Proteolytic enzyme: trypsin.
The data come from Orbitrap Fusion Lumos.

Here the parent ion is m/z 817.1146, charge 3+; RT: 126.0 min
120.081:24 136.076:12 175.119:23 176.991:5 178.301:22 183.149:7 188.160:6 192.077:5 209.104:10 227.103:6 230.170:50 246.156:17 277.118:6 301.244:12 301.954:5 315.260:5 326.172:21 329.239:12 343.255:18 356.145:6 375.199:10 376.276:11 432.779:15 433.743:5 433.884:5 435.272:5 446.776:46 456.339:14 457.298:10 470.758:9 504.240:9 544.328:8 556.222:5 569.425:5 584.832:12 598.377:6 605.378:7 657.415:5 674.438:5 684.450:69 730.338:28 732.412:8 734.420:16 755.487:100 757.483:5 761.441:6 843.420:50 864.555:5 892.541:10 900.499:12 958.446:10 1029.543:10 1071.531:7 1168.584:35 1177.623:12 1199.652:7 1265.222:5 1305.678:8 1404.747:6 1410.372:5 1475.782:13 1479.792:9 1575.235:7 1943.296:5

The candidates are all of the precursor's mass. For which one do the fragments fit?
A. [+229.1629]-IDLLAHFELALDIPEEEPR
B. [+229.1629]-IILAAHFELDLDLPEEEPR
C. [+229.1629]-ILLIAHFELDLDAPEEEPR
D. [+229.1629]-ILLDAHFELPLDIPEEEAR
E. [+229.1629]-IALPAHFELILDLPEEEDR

Chosen: D ([+229.1629]-ILLDAHFELPLDIPEEEAR).

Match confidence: 99%
Peak labels: immonium F at 120.081, y1 at 175.119, internal AH at 209.104, internal PE at 227.103, cleaved tag at 230.170, y2 at 246.156, internal FE at 277.118, a1 at 315.260, internal PLD at 326.172, b1 at 343.255, internal PEE at 356.145, y3 at 375.199, b6^2 at 446.776, b2 at 456.339, y4 at 504.240, internal PEEEA at 556.222, b3 at 569.425, b8^2 at 584.832, b4 at 684.450, y6 at 730.338, b5 at 755.487, y7 at 843.420, a6 at 864.555, b6 at 892.541, y8 at 958.446, y9 at 1071.531, y10 at 1168.584